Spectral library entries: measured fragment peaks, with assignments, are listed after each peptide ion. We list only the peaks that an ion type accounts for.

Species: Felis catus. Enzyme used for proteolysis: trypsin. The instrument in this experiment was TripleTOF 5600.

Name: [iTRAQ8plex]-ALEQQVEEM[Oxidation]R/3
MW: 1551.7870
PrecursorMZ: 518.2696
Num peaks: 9
158.094 189 y1-NH3
175.117 304 y1
258.152 159 y2-CH4SO
376.245 999 b1
461.340 124 a2
489.343 181 b2
580.235 158 y4
618.367 299 b3
679.317 119 y5
Estimated confidence: 0.90

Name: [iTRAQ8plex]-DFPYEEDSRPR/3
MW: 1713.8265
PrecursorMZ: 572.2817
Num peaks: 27
112.088 66 imm R-NH3
136.077 82 imm Y
175.118 163 y1
233.129 153 int(PY-CO)
254.163 37 y2-H2O
255.145 123 y2-NH3
261.125 92 int(PY)
272.172 289 y2
293.113 37 int(YE)
305.211 45 whole tag
390.166 54 int(PYE)
420.238 999 b1
498.279 183 y4-NH3
515.306 327 y4
539.309 197 a2
567.302 677 b2
574.772 77 y9++
613.313 39 y5-NH3
630.334 39 y5
742.349 78 y6-NH3
827.422 55 b4
871.403 69 y7-NH3
1034.462 86 y8-NH3
1051.485 48 y8
1200.533 42 b7
1295.599 152 y10
1714.836 277 precursor
Estimated confidence: 0.99

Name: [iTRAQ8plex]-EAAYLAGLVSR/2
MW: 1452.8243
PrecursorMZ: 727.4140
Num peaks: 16
136.075 58 imm Y
158.088 26 y1-NH3
175.118 90 y1
305.210 42 whole tag
434.253 142 b1
505.279 58 b2
531.318 41 y5
576.332 66 b3
715.443 47 y7
739.379 53 b4
878.502 29 y8
923.493 24 b6
949.536 100 y9
980.523 40 b7
1020.572 147 y10
1453.822 999 precursor
Estimated confidence: 0.99

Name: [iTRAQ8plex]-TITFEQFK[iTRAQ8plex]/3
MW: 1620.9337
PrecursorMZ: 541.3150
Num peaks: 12
305.213 256 whole tag
406.260 549 b1
451.317 999 y1
491.344 136 a2
501.338 159 b2-H2O
598.384 444 y2
602.378 603 b3-H2O
620.386 323 b3
709.422 125 y3-NH3
749.455 119 b4-H2O
767.446 133 b4
896.503 85 b5
Estimated confidence: 0.99

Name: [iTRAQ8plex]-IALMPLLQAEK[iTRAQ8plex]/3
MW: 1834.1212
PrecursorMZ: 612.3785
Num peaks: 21
104.053 83 imm M
183.149 195 int(PL-CO)
211.145 170 int(PL)
242.150 60 int(LQ)
324.228 47 int(PLL)
390.299 67 a1
418.295 452 b1
451.317 313 y1
452.285 61 int(PLLQ)
489.332 625 b2
562.347 72 y2-H2O
574.421 164 a3
580.358 164 y2
602.416 999 b3
651.396 287 y3
733.456 855 b4
761.445 36 y4-H2O
779.455 84 y4
830.516 30 b5
915.598 32 a6
943.596 193 b6
Estimated confidence: 0.99